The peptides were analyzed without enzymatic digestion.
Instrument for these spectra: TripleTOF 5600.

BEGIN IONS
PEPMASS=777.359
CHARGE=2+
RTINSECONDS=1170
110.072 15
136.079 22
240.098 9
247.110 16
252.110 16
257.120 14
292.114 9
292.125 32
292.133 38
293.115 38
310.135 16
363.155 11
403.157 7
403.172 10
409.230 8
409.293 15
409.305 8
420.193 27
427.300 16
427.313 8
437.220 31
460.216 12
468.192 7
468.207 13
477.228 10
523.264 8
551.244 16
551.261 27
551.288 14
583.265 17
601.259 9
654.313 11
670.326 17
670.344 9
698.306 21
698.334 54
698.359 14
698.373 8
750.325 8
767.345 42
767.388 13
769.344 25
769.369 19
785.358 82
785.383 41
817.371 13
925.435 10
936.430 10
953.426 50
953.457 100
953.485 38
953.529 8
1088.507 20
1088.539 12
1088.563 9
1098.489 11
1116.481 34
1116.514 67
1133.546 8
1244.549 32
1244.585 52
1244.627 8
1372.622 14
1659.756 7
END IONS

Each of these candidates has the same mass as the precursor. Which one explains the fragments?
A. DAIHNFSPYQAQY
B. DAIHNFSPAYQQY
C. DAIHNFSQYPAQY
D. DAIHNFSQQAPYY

Answer: B (DAIHNFSPAYQQY). In terms of matched b and y ions, the counts are 8 for A, 12 for B, 8 for C and 6 for D.

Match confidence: confident, 99%
Marked peaks: 953.457 = b9, 785.358 = b7, 1116.514 = b10, 698.334 = b6, 1244.585 = b11, 767.345 = b7-H2O, 292.133 = y2-H2O, 293.115 = y2-NH3, 437.220 = b4, 420.193 = y3-H2O, 551.261 = b5, 769.344 = y6, 1088.507 = a10, 670.326 = a6, 252.110 = HN internal, 310.135 = y2, 110.072 = H immonium, 257.120 = QQ internal, 1372.622 = b12, 468.207 = b9-H2O^2+, 460.216 = PAYQ internal, 1098.489 = b10-H2O, 936.430 = b9-NH3, 477.228 = b9^2+, 601.259 = y4, 523.264 = a5